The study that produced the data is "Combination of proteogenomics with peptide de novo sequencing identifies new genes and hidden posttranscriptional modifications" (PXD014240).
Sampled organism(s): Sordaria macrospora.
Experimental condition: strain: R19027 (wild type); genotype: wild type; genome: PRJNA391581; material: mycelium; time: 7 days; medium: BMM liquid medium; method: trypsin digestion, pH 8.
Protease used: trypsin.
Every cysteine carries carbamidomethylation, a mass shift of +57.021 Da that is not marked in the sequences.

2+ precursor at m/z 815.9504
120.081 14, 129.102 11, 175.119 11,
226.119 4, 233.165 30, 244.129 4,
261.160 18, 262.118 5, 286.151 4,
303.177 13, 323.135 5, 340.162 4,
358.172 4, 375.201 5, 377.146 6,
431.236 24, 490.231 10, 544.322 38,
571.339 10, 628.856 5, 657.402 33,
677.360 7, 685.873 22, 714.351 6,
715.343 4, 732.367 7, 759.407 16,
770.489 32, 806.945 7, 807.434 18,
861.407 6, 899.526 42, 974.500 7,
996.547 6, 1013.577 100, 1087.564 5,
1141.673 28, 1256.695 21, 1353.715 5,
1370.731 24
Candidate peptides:
- LFNDKNELLLQQR	almost certain, 99%
Calculated mass: 1629.8839 Da; Error: +1.5 ppm; Share of listed intensity explained: 96%; Backbone bonds with an ion: 12 of 12; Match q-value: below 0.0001; Observed mass: 1629.886 Da; Cleavage: one end was not made by the enzyme; Order not shown by the fragments: none
Fragment matches: 1013.58: y8, 899.53: y7, 544.32: y4, 657.40: y5, 770.49: y6, 233.17: a2, 1141.67: y9, 1370.73: y11, 431.24: y3, 685.87: y11(2+), 1256.70: y10, 807.43: precursor-17(2+), 261.16: b2, 759.41: y12(2+), 120.08: imm(F), 303.18: y2, 175.12: y1, 490.23: b4, 571.34: y9(2+), 677.36: y11-17(2+), 806.95: precursor-18(2+), 974.50: b8, 732.37: b6, 714.35: b6-18, 377.15: internal FND, 861.41: b7, 996.55: y8-17, 1087.56: b9, 375.20: b3, 1353.72: y11-17, 262.12: internal FN, 628.86: y10(2+), 286.15: y2-17, 358.17: b3-17, 715.34: b6-17, 244.13: internal DK